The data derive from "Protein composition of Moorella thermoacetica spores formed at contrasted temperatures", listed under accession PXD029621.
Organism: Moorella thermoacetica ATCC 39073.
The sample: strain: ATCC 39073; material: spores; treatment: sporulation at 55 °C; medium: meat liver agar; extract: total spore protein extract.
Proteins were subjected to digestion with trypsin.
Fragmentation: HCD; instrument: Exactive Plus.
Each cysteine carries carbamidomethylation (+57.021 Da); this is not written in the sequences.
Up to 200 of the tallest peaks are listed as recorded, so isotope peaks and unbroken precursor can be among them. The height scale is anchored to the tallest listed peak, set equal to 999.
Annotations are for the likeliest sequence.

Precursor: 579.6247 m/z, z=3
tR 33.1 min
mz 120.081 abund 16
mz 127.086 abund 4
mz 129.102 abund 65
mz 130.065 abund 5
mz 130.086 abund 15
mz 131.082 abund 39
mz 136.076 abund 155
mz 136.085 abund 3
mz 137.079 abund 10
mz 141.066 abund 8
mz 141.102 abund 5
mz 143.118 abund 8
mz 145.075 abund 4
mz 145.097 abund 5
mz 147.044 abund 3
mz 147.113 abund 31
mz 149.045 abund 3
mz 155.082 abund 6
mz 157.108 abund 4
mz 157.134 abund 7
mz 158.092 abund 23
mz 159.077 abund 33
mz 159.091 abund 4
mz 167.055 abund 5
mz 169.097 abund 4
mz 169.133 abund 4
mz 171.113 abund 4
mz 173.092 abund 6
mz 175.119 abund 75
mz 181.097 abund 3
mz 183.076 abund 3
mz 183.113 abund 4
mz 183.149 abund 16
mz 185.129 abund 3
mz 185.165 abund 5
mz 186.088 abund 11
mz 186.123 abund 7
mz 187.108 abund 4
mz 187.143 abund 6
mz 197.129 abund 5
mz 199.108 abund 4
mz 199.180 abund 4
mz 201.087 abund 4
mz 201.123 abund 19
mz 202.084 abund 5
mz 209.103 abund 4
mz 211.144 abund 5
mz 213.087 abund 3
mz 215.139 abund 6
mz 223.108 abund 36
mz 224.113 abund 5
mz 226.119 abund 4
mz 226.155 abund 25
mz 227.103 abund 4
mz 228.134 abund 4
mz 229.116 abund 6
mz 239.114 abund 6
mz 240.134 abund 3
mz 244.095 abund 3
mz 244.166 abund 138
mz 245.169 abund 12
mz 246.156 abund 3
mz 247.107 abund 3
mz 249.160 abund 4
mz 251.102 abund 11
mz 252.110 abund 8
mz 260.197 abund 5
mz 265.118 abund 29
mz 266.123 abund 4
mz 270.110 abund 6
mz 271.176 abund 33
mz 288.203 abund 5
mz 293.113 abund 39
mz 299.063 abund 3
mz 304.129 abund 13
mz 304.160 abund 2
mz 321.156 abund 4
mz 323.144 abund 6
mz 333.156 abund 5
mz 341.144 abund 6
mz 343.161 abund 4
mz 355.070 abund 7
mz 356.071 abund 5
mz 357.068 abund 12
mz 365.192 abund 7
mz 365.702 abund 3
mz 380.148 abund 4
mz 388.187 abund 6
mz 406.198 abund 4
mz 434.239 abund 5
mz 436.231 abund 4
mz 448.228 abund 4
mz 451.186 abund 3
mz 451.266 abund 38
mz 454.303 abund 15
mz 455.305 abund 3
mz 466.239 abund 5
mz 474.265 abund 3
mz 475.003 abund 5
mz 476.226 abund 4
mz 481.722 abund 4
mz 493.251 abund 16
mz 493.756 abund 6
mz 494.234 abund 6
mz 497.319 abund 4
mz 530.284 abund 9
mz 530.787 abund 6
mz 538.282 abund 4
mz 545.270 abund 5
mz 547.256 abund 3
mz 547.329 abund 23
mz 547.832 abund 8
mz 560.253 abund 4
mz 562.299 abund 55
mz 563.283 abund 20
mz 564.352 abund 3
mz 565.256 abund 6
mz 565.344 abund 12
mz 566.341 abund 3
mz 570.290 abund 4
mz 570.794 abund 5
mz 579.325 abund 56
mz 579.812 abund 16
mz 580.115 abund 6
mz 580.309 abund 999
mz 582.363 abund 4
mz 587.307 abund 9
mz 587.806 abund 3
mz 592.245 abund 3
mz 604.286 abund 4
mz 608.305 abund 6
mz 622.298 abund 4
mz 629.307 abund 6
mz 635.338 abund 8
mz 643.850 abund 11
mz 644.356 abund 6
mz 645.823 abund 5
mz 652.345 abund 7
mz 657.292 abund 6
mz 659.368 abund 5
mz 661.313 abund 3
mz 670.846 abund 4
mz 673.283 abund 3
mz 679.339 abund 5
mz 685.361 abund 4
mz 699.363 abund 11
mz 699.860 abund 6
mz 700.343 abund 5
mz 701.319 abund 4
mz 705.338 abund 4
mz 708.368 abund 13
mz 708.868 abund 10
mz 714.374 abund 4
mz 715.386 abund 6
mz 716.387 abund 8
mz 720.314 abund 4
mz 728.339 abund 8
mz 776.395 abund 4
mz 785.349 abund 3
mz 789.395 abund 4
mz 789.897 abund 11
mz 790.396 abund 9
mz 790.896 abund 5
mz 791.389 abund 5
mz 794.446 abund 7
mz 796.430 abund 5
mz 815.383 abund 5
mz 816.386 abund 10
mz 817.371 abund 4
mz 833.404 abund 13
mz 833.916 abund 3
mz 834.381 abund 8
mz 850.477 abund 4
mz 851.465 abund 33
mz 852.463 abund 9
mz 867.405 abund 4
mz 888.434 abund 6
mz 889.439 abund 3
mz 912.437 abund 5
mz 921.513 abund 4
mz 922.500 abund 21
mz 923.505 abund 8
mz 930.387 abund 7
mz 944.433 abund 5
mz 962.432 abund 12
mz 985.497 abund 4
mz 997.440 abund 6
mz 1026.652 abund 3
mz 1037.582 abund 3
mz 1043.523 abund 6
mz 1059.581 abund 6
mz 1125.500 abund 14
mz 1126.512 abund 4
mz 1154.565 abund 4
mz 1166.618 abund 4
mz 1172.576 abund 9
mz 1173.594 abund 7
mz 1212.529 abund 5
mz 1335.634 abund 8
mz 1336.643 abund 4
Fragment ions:
Imm-F: 120.08
y1-H2O: 129.10
y1-NH3: 130.09
y1: 147.11
a2: 158.09
b2: 186.09
y2: 260.20
b3: 333.16
y12^2+: 652.35
y6: 659.37
y14^2+: 776.40
y7: 796.43
y10: 1037.58
y11: 1166.62
Matches:
1. NAFTHEAGIHQDGVLK, fairly high, 90%
PTMs: none
Calculated monoisotopic mass: 1735.8642 Da
Explained intensity: 7%
Order not fixed by the main ion series: N1-A2, A7-I9, Q11-V14